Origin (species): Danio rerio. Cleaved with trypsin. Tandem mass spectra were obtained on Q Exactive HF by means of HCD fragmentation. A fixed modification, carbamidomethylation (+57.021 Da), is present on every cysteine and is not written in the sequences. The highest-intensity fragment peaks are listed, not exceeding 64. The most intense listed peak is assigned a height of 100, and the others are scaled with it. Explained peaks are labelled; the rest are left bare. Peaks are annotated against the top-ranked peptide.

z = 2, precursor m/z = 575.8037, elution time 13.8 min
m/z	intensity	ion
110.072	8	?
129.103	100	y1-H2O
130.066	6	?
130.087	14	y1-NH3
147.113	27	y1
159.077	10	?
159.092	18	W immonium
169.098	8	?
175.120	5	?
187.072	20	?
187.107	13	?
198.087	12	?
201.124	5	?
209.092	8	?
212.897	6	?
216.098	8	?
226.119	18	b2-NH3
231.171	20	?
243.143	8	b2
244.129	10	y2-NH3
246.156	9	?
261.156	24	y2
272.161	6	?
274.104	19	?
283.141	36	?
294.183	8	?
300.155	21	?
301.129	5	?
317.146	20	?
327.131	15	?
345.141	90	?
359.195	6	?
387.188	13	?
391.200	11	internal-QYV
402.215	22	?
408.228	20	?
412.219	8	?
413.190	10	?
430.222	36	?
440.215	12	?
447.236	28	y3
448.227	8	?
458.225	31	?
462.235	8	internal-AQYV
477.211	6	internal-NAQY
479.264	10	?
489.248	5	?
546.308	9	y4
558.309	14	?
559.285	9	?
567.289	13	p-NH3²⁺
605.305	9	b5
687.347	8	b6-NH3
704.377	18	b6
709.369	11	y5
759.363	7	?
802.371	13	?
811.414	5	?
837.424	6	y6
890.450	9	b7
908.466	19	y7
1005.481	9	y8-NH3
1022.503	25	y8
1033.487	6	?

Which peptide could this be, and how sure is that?
KNAQYVWNK
Conf.: 0.99

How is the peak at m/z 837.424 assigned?
At m/z 837.424 the ion is y6, which denotes the last 6 residues (QYVWNK), charge 1+.

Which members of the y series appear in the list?
y1, y2, y3, y4, y5, y6, y7 and y8.

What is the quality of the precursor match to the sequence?
The error is -0.2 ppm, given a calculated m/z of 575.8038.